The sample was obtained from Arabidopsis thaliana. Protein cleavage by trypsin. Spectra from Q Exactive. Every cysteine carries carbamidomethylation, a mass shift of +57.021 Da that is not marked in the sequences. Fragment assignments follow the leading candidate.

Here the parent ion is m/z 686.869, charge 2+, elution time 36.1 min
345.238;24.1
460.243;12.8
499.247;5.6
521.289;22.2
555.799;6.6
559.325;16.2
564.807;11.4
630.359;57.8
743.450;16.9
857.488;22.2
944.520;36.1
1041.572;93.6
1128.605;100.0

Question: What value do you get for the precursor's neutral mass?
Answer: Using (m/z − 1.00728) × 2, the mass is 1371.723 Da.

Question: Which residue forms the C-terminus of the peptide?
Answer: Arginine, written R.

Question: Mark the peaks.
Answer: 559.325 y5 | 630.359 y6 +A | 743.450 y7 +I | 857.488 y8 +N | 944.520 y9 +S | 1041.572 y10 +P | 521.289 y10 2+ | 1128.605 y11 +S | 564.807 y11 2+ | 555.799 y11-H2O 2+

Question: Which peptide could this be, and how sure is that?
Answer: MISPSNIAVDIGR
ID confidence: confident, 99%
Alternative assignments: none found

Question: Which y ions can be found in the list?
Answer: y5, y6, y7, y8, y9, y10 and y11.

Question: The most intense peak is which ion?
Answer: Peak m/z 1128.605 -> y11: the last 11 residues (SPSNIAVDIGR), charge 1+.